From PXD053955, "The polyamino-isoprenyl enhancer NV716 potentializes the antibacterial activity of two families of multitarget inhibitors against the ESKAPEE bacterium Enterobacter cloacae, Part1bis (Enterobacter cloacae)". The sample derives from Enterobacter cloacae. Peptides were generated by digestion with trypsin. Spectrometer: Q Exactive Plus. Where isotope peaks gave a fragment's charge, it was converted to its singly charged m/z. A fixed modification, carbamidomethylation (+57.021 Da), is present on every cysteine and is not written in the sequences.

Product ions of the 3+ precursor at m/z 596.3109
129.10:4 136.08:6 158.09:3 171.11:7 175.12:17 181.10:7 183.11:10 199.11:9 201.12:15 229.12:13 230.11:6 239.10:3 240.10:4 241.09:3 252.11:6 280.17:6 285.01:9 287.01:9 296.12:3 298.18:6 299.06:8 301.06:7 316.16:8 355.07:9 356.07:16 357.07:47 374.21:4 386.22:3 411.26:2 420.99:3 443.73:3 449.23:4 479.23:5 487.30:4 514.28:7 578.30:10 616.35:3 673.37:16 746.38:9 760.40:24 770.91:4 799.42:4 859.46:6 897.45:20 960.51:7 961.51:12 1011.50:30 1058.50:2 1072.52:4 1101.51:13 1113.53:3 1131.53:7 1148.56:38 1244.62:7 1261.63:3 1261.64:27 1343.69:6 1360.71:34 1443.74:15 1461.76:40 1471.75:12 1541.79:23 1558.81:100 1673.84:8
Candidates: {"IDPTVLHNHSGELAQR": "99%"}
Elemental formula: C76H123N25O25
Monoisotopic mass: 1785.9122 Da
Precursor error: -0.7 ppm
Bond coverage: 14 of 15
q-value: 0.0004
Organism: Enterobacter cloacae
Precursor neutral mass: 1785.911 Da
Residues whose order the peaks leave open: A14-Q15
Fragment ions: 158.09 (y1-NH3), 171.11 (internal-PT-CO), 175.12 (y1), 181.10 (internal-PT-H2O), 199.11 (internal-PT), 201.12 (a2), 229.12 (b2), 252.11 (internal-HN), 298.18 (a3), 374.21 (y3), 411.26 (internal-PTVL), 449.23 (y8(2+)), 487.30 (y4), 514.28 (b9(2+)), 616.35 (y5), 673.37 (y6), 760.40 (y7), 770.91 (y14-H2O(2+)), 897.45 (y8), 1011.50 (y9), 1131.53 (y10-NH3), 1148.56 (y10), 1244.62 (y11-NH3), 1261.64 (y11), 1343.69 (y12-NH3), 1360.71 (y12), 1443.74 (y13-H2O), 1461.76 (y13), 1541.79 (y14-NH3), 1558.81 (y14), 1673.84 (y15)